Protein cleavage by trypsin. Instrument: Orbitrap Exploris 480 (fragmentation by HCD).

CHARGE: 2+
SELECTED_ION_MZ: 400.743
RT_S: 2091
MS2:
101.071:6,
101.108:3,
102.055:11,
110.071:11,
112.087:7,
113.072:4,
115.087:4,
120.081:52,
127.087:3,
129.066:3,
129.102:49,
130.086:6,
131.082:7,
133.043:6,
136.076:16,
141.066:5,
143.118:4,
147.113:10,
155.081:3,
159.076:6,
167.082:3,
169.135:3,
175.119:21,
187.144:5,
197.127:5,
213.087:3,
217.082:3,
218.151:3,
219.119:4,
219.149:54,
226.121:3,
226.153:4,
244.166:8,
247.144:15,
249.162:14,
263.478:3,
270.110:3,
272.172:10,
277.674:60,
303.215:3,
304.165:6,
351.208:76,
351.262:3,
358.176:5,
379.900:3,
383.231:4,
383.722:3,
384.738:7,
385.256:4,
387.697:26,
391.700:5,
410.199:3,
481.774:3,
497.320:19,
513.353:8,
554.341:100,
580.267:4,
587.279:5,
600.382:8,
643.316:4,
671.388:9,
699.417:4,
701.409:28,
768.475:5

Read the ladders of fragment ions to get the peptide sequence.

The precursor appears at m/z 400.743 with charge 2+; its neutral mass is 799.471 Da.

y series read C-terminus first; origin at water plus a proton (19.018):
y1 175.119: +156.101 = R
y2 272.172: +97.053 = P
y4 497.320: +225.148 = possibly K + P
y5 554.341: +57.021 = G
y6 701.409: +147.068 = F
The last y ion falls 99.07 short of MH+, which corresponds to V

b ions read from the N-terminal end; the starting point is a proton (1.007):
b2 247.144: +246.137 = possibly F + V
b3 304.165: +57.021 = G

Together the steps give VFG<225.148>PR, with each open stretch written as its mass.

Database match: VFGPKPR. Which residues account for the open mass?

Gap 225.148 -> PK (225.148)
Whole peptide: calculated 799.470 Da, measured 799.471.

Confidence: 98%
Peak labels:
101.108 imm. K
112.087 imm. R-NH3
120.081 imm. F
127.087 internal GP-CO
155.081 internal GP
175.119 y(1)
219.149 a(2)
226.153 internal PK
247.144 b(2)
249.162 y(4)^2+
272.172 y(2)
277.674 y(5)^2+
304.165 b(3)
351.208 y(6)^2+
497.320 y(4)
554.341 y(5)
701.409 y(6)